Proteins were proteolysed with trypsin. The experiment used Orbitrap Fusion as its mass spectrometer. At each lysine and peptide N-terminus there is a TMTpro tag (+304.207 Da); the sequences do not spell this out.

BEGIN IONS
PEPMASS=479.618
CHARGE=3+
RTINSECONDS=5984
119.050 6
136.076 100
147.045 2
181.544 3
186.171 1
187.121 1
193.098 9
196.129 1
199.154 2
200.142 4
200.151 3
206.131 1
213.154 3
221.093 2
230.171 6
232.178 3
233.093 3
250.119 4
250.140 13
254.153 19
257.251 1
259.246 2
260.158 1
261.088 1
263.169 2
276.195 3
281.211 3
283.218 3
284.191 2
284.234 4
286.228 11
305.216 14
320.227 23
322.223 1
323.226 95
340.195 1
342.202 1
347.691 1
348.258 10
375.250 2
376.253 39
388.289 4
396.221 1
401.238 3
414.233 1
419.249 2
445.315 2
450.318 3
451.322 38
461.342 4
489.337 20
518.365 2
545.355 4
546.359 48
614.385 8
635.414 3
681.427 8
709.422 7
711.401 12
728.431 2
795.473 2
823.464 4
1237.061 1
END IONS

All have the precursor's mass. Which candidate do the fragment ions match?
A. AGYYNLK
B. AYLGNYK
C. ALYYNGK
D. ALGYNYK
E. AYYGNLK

ALGYNYK (D). Looking at matched b and y ions, we get 2 for A, 6 for B, 3 for C, 8 for D and 2 for E.

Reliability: confident, 99%
Peak annotations:
451.322	y1+
614.385	y2+
728.431	y3+
376.253	b1+
489.337	b2+
546.359	b3+
709.422	b4+
823.464	b5+
711.401	y3-NH3+
348.258	a1+
461.342	a2+
518.365	a3+
681.427	a4+
795.473	a5+
193.098	GY-CO internal
221.093	GY internal
136.076	Imm-Y
305.216	cleaved tag